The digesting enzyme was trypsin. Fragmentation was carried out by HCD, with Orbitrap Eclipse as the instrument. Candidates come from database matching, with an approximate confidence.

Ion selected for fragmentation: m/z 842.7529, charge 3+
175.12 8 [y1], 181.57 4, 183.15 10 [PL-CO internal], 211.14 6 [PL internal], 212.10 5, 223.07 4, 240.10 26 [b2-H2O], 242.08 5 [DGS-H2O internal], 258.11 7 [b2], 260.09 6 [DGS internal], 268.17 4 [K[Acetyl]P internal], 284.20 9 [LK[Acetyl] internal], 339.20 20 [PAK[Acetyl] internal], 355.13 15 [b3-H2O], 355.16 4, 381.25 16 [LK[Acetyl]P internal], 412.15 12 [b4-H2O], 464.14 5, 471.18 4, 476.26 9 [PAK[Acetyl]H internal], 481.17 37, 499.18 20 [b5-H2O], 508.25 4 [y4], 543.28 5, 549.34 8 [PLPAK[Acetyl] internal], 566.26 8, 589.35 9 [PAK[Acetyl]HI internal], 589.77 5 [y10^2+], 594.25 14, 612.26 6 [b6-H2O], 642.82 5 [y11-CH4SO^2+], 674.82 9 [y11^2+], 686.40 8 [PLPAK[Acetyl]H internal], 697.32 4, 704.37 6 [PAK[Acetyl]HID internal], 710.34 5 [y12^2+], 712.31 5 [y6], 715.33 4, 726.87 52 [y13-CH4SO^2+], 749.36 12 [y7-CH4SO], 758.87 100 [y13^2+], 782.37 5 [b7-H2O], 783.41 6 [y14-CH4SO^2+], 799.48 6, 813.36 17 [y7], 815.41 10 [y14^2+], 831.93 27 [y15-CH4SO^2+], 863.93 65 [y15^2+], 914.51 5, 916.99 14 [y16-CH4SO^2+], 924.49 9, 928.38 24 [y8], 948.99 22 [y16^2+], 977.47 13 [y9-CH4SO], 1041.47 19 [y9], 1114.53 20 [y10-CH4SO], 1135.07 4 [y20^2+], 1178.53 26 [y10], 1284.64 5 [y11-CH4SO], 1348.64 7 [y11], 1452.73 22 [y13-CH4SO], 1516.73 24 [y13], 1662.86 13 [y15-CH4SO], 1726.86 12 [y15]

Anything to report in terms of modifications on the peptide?
Yes, the peptide bears acetylation on K7, acetylation on K12 and oxidation on M18.

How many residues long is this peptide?
22 amino acid residues.

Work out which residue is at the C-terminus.
It is arginine (R).

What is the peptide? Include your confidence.
EQDGSLK[Acetyl]PLPAK[Acetyl]HIDTGM[Oxidation]GFER 0.90

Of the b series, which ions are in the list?
b2.

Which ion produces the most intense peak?
Peak m/z 758.87 -> y13^2+: the last 13 residues (PAKHIDTGMGFER), charge 2+.

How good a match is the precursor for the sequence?
The deviation from the calculated m/z of 842.7480 is +5.9 ppm.